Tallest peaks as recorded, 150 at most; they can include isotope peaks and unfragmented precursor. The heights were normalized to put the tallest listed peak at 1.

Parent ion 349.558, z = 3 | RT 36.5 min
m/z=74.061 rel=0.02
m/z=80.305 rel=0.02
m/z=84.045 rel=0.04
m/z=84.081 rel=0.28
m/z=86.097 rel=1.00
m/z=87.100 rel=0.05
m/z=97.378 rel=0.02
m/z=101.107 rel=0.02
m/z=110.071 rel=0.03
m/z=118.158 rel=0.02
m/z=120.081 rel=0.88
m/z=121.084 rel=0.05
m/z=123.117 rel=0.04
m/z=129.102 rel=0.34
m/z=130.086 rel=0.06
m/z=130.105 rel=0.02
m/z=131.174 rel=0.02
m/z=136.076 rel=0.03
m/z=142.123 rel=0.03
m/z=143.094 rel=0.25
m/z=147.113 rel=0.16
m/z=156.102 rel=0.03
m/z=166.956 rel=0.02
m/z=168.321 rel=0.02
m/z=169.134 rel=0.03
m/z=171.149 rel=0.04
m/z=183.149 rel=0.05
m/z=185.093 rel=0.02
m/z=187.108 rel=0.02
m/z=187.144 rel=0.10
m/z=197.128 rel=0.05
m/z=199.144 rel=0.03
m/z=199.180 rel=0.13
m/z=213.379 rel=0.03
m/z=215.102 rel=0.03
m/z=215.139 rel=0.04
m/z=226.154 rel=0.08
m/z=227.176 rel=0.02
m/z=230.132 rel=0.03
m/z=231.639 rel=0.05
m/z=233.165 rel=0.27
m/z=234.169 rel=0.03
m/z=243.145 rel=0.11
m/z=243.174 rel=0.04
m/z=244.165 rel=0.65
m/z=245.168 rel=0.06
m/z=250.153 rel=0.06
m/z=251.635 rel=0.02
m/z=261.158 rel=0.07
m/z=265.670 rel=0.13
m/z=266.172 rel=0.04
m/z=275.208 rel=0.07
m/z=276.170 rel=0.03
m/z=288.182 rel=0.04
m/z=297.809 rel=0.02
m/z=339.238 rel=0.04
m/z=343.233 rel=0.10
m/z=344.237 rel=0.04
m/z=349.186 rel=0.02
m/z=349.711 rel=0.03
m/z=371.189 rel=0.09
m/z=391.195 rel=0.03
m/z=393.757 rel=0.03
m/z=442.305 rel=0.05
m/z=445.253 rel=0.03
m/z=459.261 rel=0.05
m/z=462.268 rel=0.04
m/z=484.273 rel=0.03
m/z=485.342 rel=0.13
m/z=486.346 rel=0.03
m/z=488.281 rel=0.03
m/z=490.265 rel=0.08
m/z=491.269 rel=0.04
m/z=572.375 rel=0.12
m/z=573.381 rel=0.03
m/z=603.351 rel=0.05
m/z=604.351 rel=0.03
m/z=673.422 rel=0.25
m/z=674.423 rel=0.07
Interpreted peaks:
147.113,y(1) +K
74.061,y(1)(2+)
275.208,y(2) +K
485.342,y(4) +PI
243.174,y(4)(2+)
572.375,y(5) +S
673.422,y(6) +T
393.757,y(7)(2+) +I
261.158,b(2) +FL
129.102,y(1)-18
130.086,y(1)-17
243.145,b(2)-18
233.165,a(2)
185.093,internal SP
187.144,internal IT-28
197.128,internal IT-18
199.180,internal LI-28
215.139,internal IT
227.176,internal LI
339.238,internal PIK
84.081,K-17 immonium
86.097,L/I immonium
101.107,K immonium
120.081,F immonium
87.100,L/I immonium iso1
121.084,F immonium iso1
130.105,y(1)-18 iso1
234.169,a(2) iso1
486.346,y(4) iso1
573.381,y(5) iso1
674.423,y(6) iso1
Sequence: FLITSPIKK
ID confidence: 0.99
Mods: none | Molecular formula: C51H87N11O12 | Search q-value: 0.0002 | Observed mass: 1045.652 Da
Probable second peptide in the scan: FKDVLVVPK (3+, m/z 348.89): y(2) 244.165, b(2) 276.170, y(3) 343.233, b(3) 391.195, b(4) 490.265, b(5) 603.351

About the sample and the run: The sample is from Maribacter sp. MAR_2009_72. Sample conditions: strain: MAR_2009_72 (DSM 29384); material: cells; medium: HaHa_100V with 0.3 g/L casamino acids; treatment: galactose; dose: 2 g/L; time: harvest at OD600 0.25. Proteolytic enzyme: trypsin. Peptides were fragmented with HCD and the spectra were recorded on Q Exactive HF.